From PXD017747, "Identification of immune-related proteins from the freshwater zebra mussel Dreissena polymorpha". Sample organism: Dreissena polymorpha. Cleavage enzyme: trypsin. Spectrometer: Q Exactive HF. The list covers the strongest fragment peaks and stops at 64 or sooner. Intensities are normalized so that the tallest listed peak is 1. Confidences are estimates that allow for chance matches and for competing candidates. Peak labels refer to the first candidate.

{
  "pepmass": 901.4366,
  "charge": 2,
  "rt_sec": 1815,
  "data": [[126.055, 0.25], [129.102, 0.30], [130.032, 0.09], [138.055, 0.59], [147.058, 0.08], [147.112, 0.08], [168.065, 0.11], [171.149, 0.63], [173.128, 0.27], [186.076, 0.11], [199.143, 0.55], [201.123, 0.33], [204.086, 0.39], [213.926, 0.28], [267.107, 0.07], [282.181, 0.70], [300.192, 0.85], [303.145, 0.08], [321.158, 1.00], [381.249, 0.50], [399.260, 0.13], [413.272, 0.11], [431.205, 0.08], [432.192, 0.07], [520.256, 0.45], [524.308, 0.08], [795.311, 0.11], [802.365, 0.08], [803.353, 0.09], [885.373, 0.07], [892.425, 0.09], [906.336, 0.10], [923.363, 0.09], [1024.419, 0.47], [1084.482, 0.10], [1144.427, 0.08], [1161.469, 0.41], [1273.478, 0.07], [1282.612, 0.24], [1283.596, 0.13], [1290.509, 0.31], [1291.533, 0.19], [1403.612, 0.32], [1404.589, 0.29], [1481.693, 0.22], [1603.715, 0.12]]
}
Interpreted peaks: 147.112 = y1 +K; 321.158 = y2 +C[+71.0371]; 520.256 = y4 +AQ; 795.311 = y6 +C[+57.0215]D; 923.363 = y7 +Q; 1024.419 = y8 +T; 1161.469 = y9 +H; 1290.509 = y10 +E; 1403.612 = y11 +I; 1603.715 = y13 +TV; 802.365 = y13++; 199.143 = b2 +VV; 300.192 = b3 +T; 399.260 = b4 +V; 1282.612 = b11; 1481.693 = b13 +AQ; 129.102 = y1-H2O; 431.205 = y3-H2O; 432.192 = y3-NH3; 906.336 = y7-NH3; 1273.478 = y10-NH3; 282.181 = b3-H2O; 381.249 = b4-H2O; 171.149 = a2; 892.425 = prec-H2O++; 173.128 = int VT-CO; 201.123 = int VT; 267.107 = int EH; 413.272 = int VTVI
Best hit: VVTVIEHTQC[+57.0215]DAQC[+71.0371]K (probable, 90%)
PTMs: carbamidomethylation on C10 and propionamide on C14; Theoretical neutral mass: 1800.8499 Da; Explained intensity: 74%; Backbone bonds with an ion: 11 of 14; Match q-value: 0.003; Order not shown by the fragments: C10-D11, A12-Q13